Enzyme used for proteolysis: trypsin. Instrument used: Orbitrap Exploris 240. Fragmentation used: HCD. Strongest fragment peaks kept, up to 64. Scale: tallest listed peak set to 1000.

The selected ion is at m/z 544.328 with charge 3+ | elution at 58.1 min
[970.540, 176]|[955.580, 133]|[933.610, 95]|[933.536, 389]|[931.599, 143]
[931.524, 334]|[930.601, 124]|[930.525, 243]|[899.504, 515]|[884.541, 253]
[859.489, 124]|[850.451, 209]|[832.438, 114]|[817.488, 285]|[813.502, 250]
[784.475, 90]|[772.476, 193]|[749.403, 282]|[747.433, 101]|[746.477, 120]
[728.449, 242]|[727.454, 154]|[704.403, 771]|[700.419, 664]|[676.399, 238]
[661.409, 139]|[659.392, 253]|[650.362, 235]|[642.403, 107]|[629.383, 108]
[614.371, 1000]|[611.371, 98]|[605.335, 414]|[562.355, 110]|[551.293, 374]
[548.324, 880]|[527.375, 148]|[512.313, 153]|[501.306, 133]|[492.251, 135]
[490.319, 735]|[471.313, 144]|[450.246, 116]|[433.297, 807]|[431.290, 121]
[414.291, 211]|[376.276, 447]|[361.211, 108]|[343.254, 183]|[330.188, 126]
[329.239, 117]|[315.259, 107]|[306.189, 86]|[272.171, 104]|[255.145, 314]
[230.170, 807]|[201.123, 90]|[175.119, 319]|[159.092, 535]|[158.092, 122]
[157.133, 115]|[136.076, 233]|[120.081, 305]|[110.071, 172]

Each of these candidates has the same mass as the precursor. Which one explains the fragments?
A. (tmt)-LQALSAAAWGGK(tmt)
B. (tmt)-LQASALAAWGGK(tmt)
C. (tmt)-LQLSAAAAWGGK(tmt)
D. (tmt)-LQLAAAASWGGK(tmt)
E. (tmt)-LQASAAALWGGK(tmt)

It's B: (tmt)-LQASALAAWGGK(tmt).

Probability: 0.99
Labelled peaks: 230.170 -> whole tag, 433.297 -> y2, 490.319 -> y3, 700.419 -> b5, 159.092 -> immonium W, 376.276 -> y1, 884.541 -> b7, 813.502 -> b6, 676.399 -> y4, 343.254 -> b1, 471.313 -> b2, 955.580 -> b8, 330.188 -> y4-NH3^2, 629.383 -> b4, 315.259 -> a1, 747.433 -> y5, 611.371 -> b4-H2O